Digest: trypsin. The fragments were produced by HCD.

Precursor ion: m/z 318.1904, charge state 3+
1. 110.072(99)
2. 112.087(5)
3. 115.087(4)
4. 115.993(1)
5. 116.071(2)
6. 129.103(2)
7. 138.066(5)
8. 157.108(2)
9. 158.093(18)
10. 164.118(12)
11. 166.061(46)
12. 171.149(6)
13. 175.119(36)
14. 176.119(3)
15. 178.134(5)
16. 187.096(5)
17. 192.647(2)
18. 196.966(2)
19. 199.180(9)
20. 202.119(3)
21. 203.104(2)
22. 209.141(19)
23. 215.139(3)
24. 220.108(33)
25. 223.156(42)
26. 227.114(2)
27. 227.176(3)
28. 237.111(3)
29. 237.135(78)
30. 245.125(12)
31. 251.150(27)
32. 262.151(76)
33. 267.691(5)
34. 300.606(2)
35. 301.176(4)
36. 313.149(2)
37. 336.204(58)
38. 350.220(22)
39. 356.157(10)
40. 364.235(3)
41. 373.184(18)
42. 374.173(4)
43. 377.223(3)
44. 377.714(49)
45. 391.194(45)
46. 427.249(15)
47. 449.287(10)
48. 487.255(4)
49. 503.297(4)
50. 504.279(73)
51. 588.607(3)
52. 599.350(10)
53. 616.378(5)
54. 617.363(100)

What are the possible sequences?
VVHIIQ[+0.9840]SR
Assignment confidence: 99%

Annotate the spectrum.
H immonium: 110.072
R-NH3 immonium: 112.087
y1-H2O: 157.108
y1-NH3: 158.093
a2: 171.149
y1: 175.119
y3-H2O(2+): 187.096
internal II-CO: 199.180
internal VH-CO: 209.141
internal HI-CO: 223.156
internal II: 227.176
internal VH: 237.135
y2-NH3: 245.125
internal HI: 251.150
y2: 262.151
b3: 336.204
internal VHI: 350.220
internal HII: 364.235
y3-H2O: 373.184
y6(2+): 377.714
y3: 391.194
y7(2+): 427.249
b4: 449.287
y4-NH3: 487.255
y4: 504.279
y5-H2O: 599.350
y5: 617.363

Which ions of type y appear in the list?
y1, y2, y3, y4, y5, y6 and y7.

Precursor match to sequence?
A theoretical m/z of 318.1907 puts the error at -0.8 ppm.

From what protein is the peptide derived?
Bromodomain-containing protein 4 (BRD4, O60885), residues 633 to 640; it is shared, with other genes numbering 2.

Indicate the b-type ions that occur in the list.
b3 and b4.